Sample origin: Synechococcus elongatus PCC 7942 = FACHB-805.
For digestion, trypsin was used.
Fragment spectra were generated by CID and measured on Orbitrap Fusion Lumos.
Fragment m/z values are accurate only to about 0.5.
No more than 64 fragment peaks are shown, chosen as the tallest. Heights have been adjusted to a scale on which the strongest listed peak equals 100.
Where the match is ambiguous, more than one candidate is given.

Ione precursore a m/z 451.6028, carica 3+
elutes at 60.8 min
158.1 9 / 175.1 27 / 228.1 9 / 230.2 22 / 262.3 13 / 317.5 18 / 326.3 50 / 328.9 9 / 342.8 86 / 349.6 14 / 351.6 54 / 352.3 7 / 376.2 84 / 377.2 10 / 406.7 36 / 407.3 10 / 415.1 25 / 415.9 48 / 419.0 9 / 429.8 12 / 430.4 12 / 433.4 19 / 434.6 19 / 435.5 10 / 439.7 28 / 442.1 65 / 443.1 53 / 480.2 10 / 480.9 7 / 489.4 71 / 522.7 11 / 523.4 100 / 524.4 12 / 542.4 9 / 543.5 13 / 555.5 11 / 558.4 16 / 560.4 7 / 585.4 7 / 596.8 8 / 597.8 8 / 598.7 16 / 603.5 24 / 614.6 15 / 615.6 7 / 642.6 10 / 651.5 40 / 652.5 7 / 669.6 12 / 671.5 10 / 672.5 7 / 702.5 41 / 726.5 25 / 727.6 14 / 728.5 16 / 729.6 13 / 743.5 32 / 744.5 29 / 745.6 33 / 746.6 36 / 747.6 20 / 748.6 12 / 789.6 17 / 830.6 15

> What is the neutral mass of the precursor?
1351.787 Da, where the mass equals 3 times (m/z − 1.00728).

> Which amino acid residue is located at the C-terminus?
K (lysine).

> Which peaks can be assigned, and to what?
- y(2), 523.4
- y(2)^2+, 262.3
- y(3), 651.5
- y(3)^2+, 326.3
- b(4), 603.5
- b(5), 702.5
- b(5)^2+, 351.6
- b(6), 830.6
- b(6)^2+, 415.9
- b(7)^2+, 489.4
- b(4)-H2O, 585.4
- b(5)-H2O^2+, 342.8
- y(4)^2+ or y(1), 376.2
- y(2) iso1, 524.4
- y(3) iso1, 652.5

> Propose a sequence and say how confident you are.
(tmt)-QSGTVQFK(tmt) - 0.95

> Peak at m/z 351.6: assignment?
It is b(5)^2+ at m/z 351.6: the first 5 residues (QSGTV), charge 2+.

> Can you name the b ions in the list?
b4, b5, b6 and b7.